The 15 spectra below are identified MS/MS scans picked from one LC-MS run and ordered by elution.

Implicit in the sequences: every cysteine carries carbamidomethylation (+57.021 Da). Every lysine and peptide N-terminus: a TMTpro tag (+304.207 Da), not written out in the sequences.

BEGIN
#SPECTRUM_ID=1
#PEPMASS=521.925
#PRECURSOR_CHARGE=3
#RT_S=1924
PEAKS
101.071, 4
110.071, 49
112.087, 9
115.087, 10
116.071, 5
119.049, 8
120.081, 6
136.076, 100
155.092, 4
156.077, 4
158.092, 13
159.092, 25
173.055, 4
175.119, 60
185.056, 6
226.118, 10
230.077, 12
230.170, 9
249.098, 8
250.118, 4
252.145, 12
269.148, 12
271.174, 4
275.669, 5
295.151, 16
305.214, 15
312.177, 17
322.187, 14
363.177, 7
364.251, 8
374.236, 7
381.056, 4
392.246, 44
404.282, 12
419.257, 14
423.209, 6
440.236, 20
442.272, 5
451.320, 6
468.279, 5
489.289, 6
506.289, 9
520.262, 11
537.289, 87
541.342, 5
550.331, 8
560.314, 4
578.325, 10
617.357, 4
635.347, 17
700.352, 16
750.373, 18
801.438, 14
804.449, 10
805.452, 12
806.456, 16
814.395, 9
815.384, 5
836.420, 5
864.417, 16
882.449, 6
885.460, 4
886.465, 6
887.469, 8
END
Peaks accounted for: 136.076 [Y immonium], 537.289 [y4+], 175.119 [y1+], 110.071 [H immonium], 392.246 [b1+], 159.092 [W immonium], 440.236 [y3+], 750.373 [b4+], 635.347 [b3+], 312.177 [y2+], 700.352 [y5+], 864.417 [b5+], 295.151 [y2-NH3+], 305.214 [whole tag], 158.092 [y1-NH3+], 269.148 [y4++], 230.077 [int(N[+0.9840]N)], 520.262 [y4-NH3+], 578.325 [b2+], 226.118 [int(PQ)], 814.395 [y6+], 112.087 [R-NH3 immonium], 364.251 [a1+], 550.331 [a2+], 363.177 [int(PQH)], 423.209 [y3-NH3+], 836.420 [a5+], 101.071 [Q immonium], 560.314 [b2-H2O+], 173.055 [int(GN[+0.9840])]
Possible peptides:
* SWGN[+0.9840]NYPQHR 0.95
Matched intensity: 71% | Stretches of unproven order: none

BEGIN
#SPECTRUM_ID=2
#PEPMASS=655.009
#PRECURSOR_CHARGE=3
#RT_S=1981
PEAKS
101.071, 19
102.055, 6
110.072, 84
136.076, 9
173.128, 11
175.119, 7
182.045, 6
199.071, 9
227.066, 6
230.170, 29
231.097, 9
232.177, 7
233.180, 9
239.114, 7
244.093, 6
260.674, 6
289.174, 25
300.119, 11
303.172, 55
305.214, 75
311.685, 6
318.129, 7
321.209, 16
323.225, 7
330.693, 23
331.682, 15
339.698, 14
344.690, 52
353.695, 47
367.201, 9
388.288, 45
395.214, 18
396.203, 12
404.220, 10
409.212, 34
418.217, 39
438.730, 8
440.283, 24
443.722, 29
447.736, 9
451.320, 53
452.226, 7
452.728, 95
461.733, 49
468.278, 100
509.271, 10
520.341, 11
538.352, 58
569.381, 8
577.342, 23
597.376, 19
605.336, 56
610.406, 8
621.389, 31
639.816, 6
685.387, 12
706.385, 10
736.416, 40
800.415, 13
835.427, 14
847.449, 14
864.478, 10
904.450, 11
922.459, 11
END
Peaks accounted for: 468.278 [b1+], 452.728 [b5-H2O++], 110.072 [H immonium], 305.214 [whole tag], 538.352 [y2+], 605.336 [b2+], 303.172 [b2++], 451.320 [y1+], 344.690 [b3-H2O++], 461.733 [b5++], 353.695 [b3++], 736.416 [y4-CH4SO+], 418.217 [b4++], 409.212 [b4-H2O++], 621.389 [y3-CH4SO+], 440.283 [a1+], 577.342 [a2+], 101.071 [Q immonium], 835.427 [b4+], 800.415 [y4+], 685.387 [y3+], 520.341 [y2-H2O+], 922.459 [b5+], 300.119 [int(TES-H2O)], 904.450 [b5-H2O+], 706.385 [b3+], 509.271 [b6-H2O++], 864.478 [y5-CH4SO+], 136.076 [Y immonium], 231.097 [int(TE)], 318.129 [int(TES)], 239.114 [int(HT)], 244.093 [int(QN[+0.9840])], 102.055 [E immonium], 260.674 [y2-H2O++], 639.816 [b8++]
Possible peptides:
* YHTESLQN[+0.9840]M[+15.9949]SK 0.90
Matched intensity: 74% | Protein's organism: Homo sapiens | Stretches of unproven order: L6-Q7

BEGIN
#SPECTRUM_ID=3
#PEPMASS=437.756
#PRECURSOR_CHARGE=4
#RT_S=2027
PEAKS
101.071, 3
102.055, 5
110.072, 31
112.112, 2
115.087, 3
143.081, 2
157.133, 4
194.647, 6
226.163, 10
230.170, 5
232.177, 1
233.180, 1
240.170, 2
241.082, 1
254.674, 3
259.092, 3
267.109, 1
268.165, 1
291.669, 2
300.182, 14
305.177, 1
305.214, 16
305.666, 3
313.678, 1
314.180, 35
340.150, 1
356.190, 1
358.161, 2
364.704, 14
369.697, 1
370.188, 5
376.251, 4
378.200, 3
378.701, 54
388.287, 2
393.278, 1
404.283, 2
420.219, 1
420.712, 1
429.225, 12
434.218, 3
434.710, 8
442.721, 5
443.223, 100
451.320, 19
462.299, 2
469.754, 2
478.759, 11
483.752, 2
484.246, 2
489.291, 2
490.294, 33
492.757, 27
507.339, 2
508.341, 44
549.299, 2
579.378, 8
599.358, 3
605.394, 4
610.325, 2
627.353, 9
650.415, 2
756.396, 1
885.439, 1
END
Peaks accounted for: 443.223 [b5++], 378.701 [b4++], 508.341 [y2+], 314.180 [b3++], 490.294 [b2+], 110.072 [H immonium], 492.757 [b6++], 451.320 [y1+], 305.214 [whole tag], 226.163 [y1++], 627.353 [b3+], 579.378 [y3+], 434.710 [b5-NH3++], 102.055 [E immonium], 370.188 [b4-NH3++], 376.251 [b1+], 305.666 [b3-NH3++], 434.218 [b5-H2O++], 599.358 [a3+], 259.092 [int(EE)], 115.087 [int(AA-CO)], 254.674 [y2++], 549.299 [b7++], 462.299 [a2+], 483.752 [b6-H2O++], 484.246 [b6-NH3++], 143.081 [int(AA)], 358.161 [int(EEV)], 610.325 [b3-NH3+], 650.415 [y4+], 756.396 [b4+], 885.439 [b5+], 241.082 [int(EE-H2O)], 267.109 [int(HE)], 340.150 [int(EEV-H2O)], 305.177 [b3-H2O++], 369.697 [b4-H2O++]
Possible peptides:
* ANHEEVLAAGK selected as M+1 0.99
Matched intensity: 81% | Protein's organism: Homo sapiens | Stretches of unproven order: none

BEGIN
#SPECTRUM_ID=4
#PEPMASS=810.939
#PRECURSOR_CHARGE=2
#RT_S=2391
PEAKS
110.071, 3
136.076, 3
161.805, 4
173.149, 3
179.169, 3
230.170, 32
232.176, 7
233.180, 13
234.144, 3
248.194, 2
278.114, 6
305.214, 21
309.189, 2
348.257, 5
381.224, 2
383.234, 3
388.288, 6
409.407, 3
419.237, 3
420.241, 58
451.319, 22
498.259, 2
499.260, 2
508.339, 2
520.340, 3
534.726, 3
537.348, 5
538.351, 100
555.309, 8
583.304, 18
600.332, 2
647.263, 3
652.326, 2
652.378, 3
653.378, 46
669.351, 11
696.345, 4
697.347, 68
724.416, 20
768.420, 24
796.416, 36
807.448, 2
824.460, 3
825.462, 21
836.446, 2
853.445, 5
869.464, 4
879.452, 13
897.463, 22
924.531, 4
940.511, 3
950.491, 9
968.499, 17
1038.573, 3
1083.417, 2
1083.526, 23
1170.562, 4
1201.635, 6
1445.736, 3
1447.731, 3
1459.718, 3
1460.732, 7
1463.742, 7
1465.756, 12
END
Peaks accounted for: 538.351 [y2+], 697.347 [b3+], 420.241 [b1+], 653.378 [y3+], 796.416 [b4+], 768.420 [a4+], 1083.526 [b7+], 897.463 [b5+], 451.319 [y1+], 305.214 [whole tag], 825.462 [y5+], 724.416 [y4+], 583.304 [b2+], 968.499 [b6+], 879.452 [b5-H2O+], 669.351 [a3+], 950.491 [b6-H2O+], 555.309 [a2+], 278.114 [int(YN)], 1201.635 [y8+], 924.531 [y6+], 869.464 [a5+], 1170.562 [b8+], 1038.573 [y7+], 136.076 [Y immonium], 940.511 [a6+], 520.340 [y2-H2O+], 807.448 [y5-H2O+]
Possible peptides:
* DYNVTAN[+0.9840]SK 0.99
Matched intensity: 77% | Protein's organism: Homo sapiens | Stretches of unproven order: none

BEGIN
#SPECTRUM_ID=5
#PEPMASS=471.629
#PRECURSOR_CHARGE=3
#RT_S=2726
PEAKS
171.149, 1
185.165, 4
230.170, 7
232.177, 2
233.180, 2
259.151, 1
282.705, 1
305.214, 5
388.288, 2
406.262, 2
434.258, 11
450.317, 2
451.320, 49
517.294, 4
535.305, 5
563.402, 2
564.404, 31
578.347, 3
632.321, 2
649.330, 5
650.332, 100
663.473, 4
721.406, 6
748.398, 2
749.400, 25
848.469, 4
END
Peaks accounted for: 650.332 [b3+], 451.320 [y1+], 564.404 [y2+], 749.400 [b4+], 434.258 [b1+], 721.406 [a4+], 305.214 [whole tag], 535.305 [b2+], 848.469 [b5+], 663.473 [y3+], 517.294 [b2-H2O+], 406.262 [a1+], 632.321 [b3-H2O+], 282.705 [y2++]
Possible peptides:
* ETDVVLK selected as M+1 0.99
Matched intensity: 89% | Protein's organism: Homo sapiens | Stretches of unproven order: none

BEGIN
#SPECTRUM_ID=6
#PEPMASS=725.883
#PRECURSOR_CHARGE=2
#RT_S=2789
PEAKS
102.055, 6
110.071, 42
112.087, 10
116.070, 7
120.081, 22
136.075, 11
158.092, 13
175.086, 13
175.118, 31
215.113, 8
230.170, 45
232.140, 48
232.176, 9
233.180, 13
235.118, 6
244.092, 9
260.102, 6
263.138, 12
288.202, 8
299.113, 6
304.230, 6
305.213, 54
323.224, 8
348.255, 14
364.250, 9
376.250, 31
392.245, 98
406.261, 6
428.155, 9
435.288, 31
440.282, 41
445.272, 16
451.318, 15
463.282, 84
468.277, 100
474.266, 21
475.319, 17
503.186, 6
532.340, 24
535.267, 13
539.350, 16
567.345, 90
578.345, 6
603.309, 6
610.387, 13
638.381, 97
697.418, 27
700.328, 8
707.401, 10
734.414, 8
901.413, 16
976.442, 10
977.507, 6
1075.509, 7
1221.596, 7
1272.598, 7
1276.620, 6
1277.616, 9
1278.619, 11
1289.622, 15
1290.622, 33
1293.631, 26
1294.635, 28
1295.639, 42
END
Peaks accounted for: 305.213 [whole tag], 232.140 [y2+], 175.118 [y1+], 376.250 [b1+], 532.340 [b3+], 474.266 [y4+], 475.319 [b2+], 901.413 [y7-H2O+], 348.255 [a1+], 158.092 [y1-NH3+], 976.442 [y8+], 112.087 [R-NH3 immonium], 734.414 [b4+], 700.328 [y6-NH3+], 215.113 [y2-NH3+], 1075.509 [y9+], 102.055 [E immonium], 603.309 [y5+], 977.507 [b6+]
Possible peptides:
* AVGW[+15.9949]NELEGR 0.90
Matched intensity: 24% | Protein's organism: Homo sapiens | Stretches of unproven order: L7-E8

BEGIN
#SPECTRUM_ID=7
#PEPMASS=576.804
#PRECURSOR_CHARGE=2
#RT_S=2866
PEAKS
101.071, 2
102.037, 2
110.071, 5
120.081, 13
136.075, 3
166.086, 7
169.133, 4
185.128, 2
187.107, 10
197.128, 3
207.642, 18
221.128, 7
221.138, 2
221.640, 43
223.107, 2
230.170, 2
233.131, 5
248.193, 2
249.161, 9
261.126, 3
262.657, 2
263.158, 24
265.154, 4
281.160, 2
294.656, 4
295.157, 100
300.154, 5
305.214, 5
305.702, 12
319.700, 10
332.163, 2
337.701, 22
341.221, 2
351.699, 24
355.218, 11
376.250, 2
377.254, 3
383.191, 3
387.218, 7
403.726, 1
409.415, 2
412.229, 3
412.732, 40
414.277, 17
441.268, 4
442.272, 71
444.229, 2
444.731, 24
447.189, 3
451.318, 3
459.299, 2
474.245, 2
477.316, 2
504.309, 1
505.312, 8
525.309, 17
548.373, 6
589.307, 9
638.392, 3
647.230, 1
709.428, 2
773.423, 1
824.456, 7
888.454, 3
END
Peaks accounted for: 442.272 [b1+], 444.731 [b5++], 525.309 [b2-CH4SO+], 414.277 [a1+], 120.081 [F immonium], 589.307 [b2+], 166.086 [y1+], 824.456 [b5-CH4SO+], 387.218 [b4++], 305.214 [whole tag], 300.154 [int(LAD)], 110.071 [H immonium], 265.154 [y2+], 638.392 [b3-CH4SO+], 888.454 [b5+], 447.189 [int(M[+15.9949]LAD)], 709.428 [b4-CH4SO+], 332.163 [int(M[+15.9949]LA)], 773.423 [b4+]
Possible peptides:
* HM[+15.9949]LADVF 0.98
Matched intensity: 33% | Protein's organism: Homo sapiens | Stretches of unproven order: L3-A4

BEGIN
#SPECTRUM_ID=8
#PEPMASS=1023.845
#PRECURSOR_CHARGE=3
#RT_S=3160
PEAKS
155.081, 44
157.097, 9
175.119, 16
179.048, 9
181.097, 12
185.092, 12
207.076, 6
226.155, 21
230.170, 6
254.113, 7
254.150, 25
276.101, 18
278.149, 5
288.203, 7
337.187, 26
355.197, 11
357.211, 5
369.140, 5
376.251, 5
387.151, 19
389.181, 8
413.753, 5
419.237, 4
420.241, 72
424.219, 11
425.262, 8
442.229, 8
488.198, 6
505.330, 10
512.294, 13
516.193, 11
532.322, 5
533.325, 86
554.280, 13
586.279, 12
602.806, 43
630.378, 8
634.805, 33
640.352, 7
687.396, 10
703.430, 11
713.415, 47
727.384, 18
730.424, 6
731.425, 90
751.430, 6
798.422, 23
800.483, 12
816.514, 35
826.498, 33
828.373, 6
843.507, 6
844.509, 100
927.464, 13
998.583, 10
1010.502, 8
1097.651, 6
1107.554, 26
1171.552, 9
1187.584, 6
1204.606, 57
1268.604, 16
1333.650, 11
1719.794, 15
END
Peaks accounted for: 844.509 [b5+], 731.425 [b4+], 533.325 [b2+], 420.241 [b1+], 1204.606 [y11-CH4SO+], 713.415 [b4-H2O+], 155.081 [int(PG)], 602.806 [y11-CH4SO++], 816.514 [a5+], 634.805 [y11++], 826.498 [b5-H2O+], 1107.554 [y10-CH4SO+], 254.150 [int(PGV)], 798.422 [y7+], 387.151 [int(PSSD)], 727.384 [y6+], 1268.604 [y11+], 175.119 [y1+], 1719.794 [y16-CH4SO+], 927.464 [y8+], 512.294 [y4+], 554.280 [y10-CH4SO++], 586.279 [y10++], 185.092 [int(SP)], 1333.650 [y12-CH4SO+], 516.193 [int(PSSDE)], 355.197 [int(PGVT)], 703.430 [a4+], 998.583 [b7+], 505.330 [a2+], 157.097 [int(GV)], 1171.552 [y10+], 630.378 [b3+], 425.262 [y3+], 442.229 [int(PGVTS)], 1010.502 [y9-CH4SO+], 640.352 [y5+], 288.203 [y2+], 1097.651 [b8+]
Possible peptides:
* DLPTIPGVTSPSSDEPPM[+15.9949]EASQSHLR selected as M+1 0.98
Matched intensity: 82% | Protein's organism: Homo sapiens | Stretches of unproven order: P6-G7, T9-E15, P17-M18

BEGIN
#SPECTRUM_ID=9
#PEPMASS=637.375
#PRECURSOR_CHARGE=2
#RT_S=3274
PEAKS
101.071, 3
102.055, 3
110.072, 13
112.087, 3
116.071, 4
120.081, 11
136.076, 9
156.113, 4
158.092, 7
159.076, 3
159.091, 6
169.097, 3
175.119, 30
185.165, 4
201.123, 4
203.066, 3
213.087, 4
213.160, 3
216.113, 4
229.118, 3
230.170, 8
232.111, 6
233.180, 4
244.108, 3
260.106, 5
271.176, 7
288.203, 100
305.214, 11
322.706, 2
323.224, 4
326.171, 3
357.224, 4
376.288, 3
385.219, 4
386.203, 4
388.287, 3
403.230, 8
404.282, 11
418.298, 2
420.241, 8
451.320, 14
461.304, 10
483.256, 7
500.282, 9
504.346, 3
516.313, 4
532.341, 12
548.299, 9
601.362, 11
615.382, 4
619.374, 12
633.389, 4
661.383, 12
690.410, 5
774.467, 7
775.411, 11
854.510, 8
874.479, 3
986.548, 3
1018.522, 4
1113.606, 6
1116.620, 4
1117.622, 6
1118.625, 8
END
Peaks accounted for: 288.203 [y2+], 175.119 [y1+], 661.383 [b3+], 305.214 [whole tag], 548.299 [b2+], 500.282 [y4+], 420.241 [b1+], 854.510 [y7+], 403.230 [y3+], 774.467 [b4+], 158.092 [y1-NH3+], 271.176 [y2-NH3+], 483.256 [y4-NH3+], 201.123 [int(N[+0.9840]L-CO)], 633.389 [a3+], 213.087 [int(PN[+0.9840])], 386.203 [y3-NH3+], 385.219 [y3-H2O+], 229.118 [int(N[+0.9840]L)], 326.171 [int(LPN[+0.9840])], 986.548 [b6+], 112.087 [R-NH3 immonium], 101.071 [Q immonium]
Possible peptides:
* DQLLPN[+0.9840]LR 0.99
Matched intensity: 52% | Protein's organism: Homo sapiens | Stretches of unproven order: none

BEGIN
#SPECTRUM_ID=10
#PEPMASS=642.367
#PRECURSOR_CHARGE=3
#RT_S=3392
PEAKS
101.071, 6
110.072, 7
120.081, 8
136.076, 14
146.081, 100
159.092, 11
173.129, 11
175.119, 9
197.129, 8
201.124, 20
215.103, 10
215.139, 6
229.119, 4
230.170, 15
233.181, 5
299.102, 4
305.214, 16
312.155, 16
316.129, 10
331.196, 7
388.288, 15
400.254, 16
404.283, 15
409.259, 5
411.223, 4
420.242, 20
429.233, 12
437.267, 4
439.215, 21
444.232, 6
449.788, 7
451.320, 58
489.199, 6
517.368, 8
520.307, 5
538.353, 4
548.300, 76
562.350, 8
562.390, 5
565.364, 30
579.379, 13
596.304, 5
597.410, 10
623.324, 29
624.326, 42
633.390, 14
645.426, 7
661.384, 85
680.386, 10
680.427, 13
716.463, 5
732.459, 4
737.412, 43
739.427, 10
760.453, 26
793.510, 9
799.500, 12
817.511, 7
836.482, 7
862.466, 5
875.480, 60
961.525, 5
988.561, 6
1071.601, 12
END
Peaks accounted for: 661.384 [b3+], 548.300 [b2+], 875.480 [b5+], 451.320 [y1+], 737.412 [y4+], 565.364 [y2+], 760.453 [b4+], 201.124 [int(TV)], 420.242 [b1+], 305.214 [whole tag], 633.390 [a3+], 429.233 [int(VDLT)], 1071.601 [b7-H2O+], 173.129 [int(TV-CO)], 215.103 [int(VD)], 680.386 [y3+], 197.129 [int(LT-H2O)], 836.482 [y5+], 215.139 [int(LT)], 101.071 [Q immonium], 988.561 [b6+], 520.307 [a2+], 732.459 [a4+], 229.119 [int(DL)]
Possible peptides:
* DQIVDLTVGN[+0.9840]NK 0.95
Matched intensity: 52% | Protein's organism: Homo sapiens | Stretches of unproven order: none

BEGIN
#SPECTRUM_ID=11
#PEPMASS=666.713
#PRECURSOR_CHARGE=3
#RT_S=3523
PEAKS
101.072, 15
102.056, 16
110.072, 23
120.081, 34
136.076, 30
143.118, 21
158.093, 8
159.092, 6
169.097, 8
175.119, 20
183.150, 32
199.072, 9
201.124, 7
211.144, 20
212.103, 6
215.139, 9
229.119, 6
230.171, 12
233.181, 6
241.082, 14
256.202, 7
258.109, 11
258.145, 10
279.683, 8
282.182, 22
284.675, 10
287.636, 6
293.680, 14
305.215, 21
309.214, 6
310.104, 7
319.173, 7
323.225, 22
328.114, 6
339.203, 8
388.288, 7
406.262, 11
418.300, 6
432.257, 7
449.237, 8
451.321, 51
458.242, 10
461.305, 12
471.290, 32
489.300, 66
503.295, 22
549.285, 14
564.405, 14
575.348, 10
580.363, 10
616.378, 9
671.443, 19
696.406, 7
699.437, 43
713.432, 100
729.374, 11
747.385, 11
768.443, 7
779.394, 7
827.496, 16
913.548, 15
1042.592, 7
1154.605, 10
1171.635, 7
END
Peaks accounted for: 713.432 [y7+], 489.300 [b2+], 699.437 [b4+], 471.290 [b2-H2O+], 503.295 [y5+], 282.182 [int(PIA)], 305.215 [whole tag], 175.119 [y1+], 671.443 [a4+], 827.496 [b5+], 102.056 [E immonium], 101.072 [Q immonium], 913.548 [y9+], 461.305 [a2+], 258.145 [int(LSG)], 1154.605 [b8-H2O+], 616.378 [y6+], 158.093 [y1-NH3+], 339.203 [int(PIQ)], 432.257 [y4+], 1042.592 [y10+], 1171.635 [y11+], 319.173 [y3+], 696.406 [y7-NH3+]
Possible peptides:
* PSPIQEESIPIALSGR 0.99
Matched intensity: 49% | Protein's organism: Homo sapiens | Stretches of unproven order: P1-S2, P3-I4, S8-I9, S14-G15

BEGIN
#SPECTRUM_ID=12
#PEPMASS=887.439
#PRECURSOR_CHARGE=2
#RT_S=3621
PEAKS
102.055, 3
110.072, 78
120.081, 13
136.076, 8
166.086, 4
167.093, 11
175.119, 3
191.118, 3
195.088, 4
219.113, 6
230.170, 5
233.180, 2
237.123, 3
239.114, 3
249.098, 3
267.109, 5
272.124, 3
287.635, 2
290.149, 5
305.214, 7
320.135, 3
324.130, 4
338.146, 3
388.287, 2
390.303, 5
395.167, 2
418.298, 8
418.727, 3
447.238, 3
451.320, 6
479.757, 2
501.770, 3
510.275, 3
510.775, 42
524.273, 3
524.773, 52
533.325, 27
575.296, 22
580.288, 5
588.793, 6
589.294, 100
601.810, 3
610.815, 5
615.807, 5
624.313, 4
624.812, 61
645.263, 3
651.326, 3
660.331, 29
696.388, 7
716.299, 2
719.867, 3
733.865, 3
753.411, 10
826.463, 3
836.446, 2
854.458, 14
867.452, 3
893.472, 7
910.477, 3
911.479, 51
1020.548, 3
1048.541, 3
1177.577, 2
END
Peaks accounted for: 589.294 [b8++], 110.072 [H immonium], 624.812 [b9++], 524.773 [b7++], 911.479 [b6+], 660.331 [b10++], 533.325 [b2+], 854.458 [b5+], 120.081 [F immonium], 167.093 [int(GH-CO)], 753.411 [b4+], 418.298 [b1+], 136.076 [Y immonium], 305.214 [whole tag], 696.388 [b3+], 893.472 [b6-H2O+], 219.113 [y2-H2O+], 615.807 [b9-H2O++], 290.149 [y3-H2O+], 580.288 [b8-H2O++], 390.303 [a1+], 267.109 [int(HE)], 166.086 [y1+], 324.130 [int(GHE)], 195.088 [int(GH)], 320.135 [int(HEA-H2O)], 272.124 [int(EAA)], 733.865 [b11++], 651.326 [b10-H2O++], 237.123 [y2+], 826.463 [a5+], 102.055 [E immonium], 338.146 [int(HEA)], 1020.548 [a7+], 1048.541 [b7+], 239.114 [int(HE-CO)], 249.098 [int(HE-H2O)], 395.167 [int(GHEA)], 836.446 [b5-H2O+], 1177.577 [b8+]
Possible peptides:
* IDYGTGHEAAFAAF 0.99
Matched intensity: 80% | Protein's organism: Homo sapiens | Stretches of unproven order: none

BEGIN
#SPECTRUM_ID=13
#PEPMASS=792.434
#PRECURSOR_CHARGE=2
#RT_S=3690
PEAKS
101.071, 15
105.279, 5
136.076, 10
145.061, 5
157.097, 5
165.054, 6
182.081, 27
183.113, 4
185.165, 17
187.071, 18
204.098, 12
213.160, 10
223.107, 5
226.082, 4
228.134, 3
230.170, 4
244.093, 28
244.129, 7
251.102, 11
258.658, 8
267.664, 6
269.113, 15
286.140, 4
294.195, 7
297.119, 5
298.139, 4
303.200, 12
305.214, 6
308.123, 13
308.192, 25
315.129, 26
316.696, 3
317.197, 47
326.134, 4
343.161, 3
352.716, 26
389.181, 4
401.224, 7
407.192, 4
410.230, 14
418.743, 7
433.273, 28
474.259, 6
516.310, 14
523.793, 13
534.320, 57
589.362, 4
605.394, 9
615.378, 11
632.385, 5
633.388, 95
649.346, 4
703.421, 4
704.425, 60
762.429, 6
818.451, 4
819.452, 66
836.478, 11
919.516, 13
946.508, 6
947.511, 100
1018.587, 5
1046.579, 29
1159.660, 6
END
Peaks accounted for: 947.511 [b6+], 633.388 [b3+], 819.452 [b5+], 704.425 [b4+], 534.320 [b2+], 1046.579 [b7+], 244.093 [int(DQ)], 433.273 [b1+], 182.081 [y1+], 315.129 [int(ADQ)], 187.071 [int(AD)], 185.165 [int(VL-CO)], 101.071 [Q immonium], 269.113 [y2+], 516.310 [b2-H2O+], 919.516 [a6+], 308.123 [y3-H2O+], 251.102 [y2-H2O+], 615.378 [b3-H2O+], 136.076 [Y immonium], 213.160 [int(VL)], 605.394 [a3+], 244.129 [int(VGS)], 1159.660 [b8+], 305.214 [whole tag], 157.097 [int(VG)], 145.061 [int(GS)], 1018.587 [a7+], 326.134 [y3+], 286.140 [int(VAD)], 407.192 [y4-H2O+], 343.161 [int(DQV)], 228.134 [int(QV)]
Possible peptides:
* QTVADQVLVGSY 0.99
Matched intensity: 72% | Protein's organism: Homo sapiens | Stretches of unproven order: none

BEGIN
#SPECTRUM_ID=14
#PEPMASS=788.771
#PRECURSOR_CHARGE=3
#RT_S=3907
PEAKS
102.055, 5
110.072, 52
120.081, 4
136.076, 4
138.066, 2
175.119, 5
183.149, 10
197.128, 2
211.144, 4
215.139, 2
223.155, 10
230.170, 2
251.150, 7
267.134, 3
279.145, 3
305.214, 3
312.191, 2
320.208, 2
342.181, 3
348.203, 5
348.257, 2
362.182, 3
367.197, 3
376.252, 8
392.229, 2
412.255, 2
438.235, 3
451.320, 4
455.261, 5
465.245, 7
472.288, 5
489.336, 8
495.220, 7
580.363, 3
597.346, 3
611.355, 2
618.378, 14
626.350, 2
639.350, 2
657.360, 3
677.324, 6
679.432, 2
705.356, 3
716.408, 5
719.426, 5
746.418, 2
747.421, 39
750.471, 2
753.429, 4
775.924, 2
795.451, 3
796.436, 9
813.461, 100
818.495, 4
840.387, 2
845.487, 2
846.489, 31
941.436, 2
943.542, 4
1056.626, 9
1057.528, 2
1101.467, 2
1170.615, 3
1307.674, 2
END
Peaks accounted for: 813.461 [y7+], 110.072 [H immonium], 747.421 [b4+], 846.489 [b5+], 618.378 [b3+], 223.155 [int(IH-CO)], 183.149 [int(PI-CO)], 796.436 [y7-NH3+], 1056.626 [b7+], 376.252 [b1+], 489.336 [b2+], 251.150 [int(IH)], 495.220 [int(HIED)], 472.288 [y4+], 175.119 [y1+], 455.261 [y4-NH3+], 348.203 [int(PIH)], 719.426 [a4+], 102.055 [E immonium], 716.408 [y6+], 818.495 [a5+], 120.081 [F immonium], 211.144 [int(PI)], 943.542 [b6+], 342.181 [int(PPF)], 1170.615 [y10+], 795.451 [y7-H2O+], 597.346 [b8++], 705.356 [int(PIHIED)], 305.214 [whole tag], 1057.528 [y9+], 348.257 [a1+], 639.350 [int(PPFPSL)], 775.924 [b11++], 197.128 [int(VP)], 1307.674 [y11+]
Possible peptides:
* ALEEVPIHIEDPPFPSLR selected as M+1 0.99
Matched intensity: 83% | Protein's organism: Homo sapiens | Stretches of unproven order: E10-D11, P13-F14, P15-L17

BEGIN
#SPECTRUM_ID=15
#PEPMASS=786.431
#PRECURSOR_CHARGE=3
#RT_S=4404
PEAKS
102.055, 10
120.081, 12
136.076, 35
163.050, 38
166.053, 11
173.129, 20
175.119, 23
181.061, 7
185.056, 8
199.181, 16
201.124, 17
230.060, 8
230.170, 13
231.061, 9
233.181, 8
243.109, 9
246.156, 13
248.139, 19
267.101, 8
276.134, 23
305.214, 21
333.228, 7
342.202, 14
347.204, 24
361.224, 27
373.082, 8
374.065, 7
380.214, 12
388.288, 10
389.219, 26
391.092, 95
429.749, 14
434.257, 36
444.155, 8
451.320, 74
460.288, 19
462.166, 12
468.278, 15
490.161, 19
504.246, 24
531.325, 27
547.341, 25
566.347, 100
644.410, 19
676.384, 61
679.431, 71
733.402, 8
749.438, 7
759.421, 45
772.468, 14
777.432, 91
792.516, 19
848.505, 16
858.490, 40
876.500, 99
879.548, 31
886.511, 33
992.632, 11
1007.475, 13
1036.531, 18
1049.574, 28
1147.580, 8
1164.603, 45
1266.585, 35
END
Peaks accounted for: 566.347 [y2+], 876.500 [b5+], 391.092 [int(CN[+0.9840]D)], 777.432 [b4+], 451.320 [y1+], 679.431 [y3+], 676.384 [b3+], 759.421 [b4-H2O+], 858.490 [b5-H2O+], 434.257 [b1+], 1266.585 [b8+], 879.548 [y5+], 547.341 [b2+], 305.214 [whole tag], 173.129 [int(TV-CO)], 792.516 [y4+], 490.161 [int(VCN[+0.9840]D)], 1036.531 [b6+], 201.124 [int(TV)], 848.505 [a5+], 342.202 [int(LLD)], 992.632 [y6+], 102.055 [E immonium], 231.061 [int(N[+0.9840]D)], 749.438 [a4+]
Possible peptides:
* ELETVCN[+0.9840]DVLSLLDK 0.95
Matched intensity: 60% | Protein's organism: Homo sapiens | Stretches of unproven order: N7-D8

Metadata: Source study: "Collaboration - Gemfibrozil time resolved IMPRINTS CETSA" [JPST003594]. The sample derives from Homo sapiens. PC3 cells treated with gemfibrozil or DMSO, heat-challenged at several temperatures, soluble proteins digested, TMT16 labelled and pooled per temperature, fractionated offline, analysed on a Q Exactive. Sample conditions: strain: PC3; fraction: 7. Digestion enzyme: trypsin. The spectra come from Q Exactive, and fragmentation was by HCD.